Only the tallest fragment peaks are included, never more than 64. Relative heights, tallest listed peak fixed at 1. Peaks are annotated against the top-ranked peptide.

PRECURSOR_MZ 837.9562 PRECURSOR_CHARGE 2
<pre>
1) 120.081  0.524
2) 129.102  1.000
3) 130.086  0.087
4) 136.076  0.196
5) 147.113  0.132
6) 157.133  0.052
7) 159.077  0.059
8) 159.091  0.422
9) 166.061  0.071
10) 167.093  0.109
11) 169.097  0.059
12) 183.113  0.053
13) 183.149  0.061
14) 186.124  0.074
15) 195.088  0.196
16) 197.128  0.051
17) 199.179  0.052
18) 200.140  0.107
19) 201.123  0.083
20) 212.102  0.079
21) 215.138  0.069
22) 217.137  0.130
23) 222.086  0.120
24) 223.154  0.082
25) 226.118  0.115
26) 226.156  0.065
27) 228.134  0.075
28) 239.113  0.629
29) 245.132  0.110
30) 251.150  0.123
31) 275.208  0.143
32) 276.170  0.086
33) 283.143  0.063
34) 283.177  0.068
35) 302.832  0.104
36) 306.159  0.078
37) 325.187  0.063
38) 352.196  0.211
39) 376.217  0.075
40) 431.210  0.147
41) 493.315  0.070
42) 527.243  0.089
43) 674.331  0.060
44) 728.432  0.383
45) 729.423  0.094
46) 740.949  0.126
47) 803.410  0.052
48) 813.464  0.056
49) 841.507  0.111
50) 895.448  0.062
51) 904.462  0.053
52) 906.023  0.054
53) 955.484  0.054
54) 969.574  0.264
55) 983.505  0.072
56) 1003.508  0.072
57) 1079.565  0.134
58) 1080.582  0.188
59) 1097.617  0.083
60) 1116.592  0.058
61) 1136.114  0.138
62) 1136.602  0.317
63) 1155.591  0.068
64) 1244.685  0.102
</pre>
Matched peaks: 147.113 y1; 376.217 y4; 728.432 y8; 841.507 y9; 969.574 y11; 1097.617 y12; 1244.685 y13; 245.132 b2; 431.210 b3; 129.102 y1-H2O; 130.086 y1-NH3; 200.140 y2-H2O; 201.123 y2-NH3; 217.137 a2; 120.081 F immonium; 159.091 W immonium
Likeliest peptide: MLWFQGAIPAAIASAK
Reliability: 99%
PTMs: none
Elemental formula: C79H123N19O19S
Theoretical neutral mass: 1673.8963 Da
Precursor error: +0.9 ppm
Intensity explained: 43%
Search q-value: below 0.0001
Source protein: UBX domain-containing protein 4 (Ubxn4, Q8VCH8)
Protein positions: 1-16
Residues the ladder does not order: M1-L2, G6-A7, P9-I12, A13-A15

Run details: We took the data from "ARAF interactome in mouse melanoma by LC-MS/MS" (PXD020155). The sample under study is from Mus musculus. Experimental condition: strain: NRAS-mutated mouse melanoma cells; material: cultured melanoma cells; medium: HAM F-12 with 10% fetal bovine serum; extract: anti-ARAF immunoprecipitation, on-bead tryptic digest. Peptides were generated by digestion with trypsin. Mass spectrometer: Q Exactive HF-X. Fragmentation method: HCD.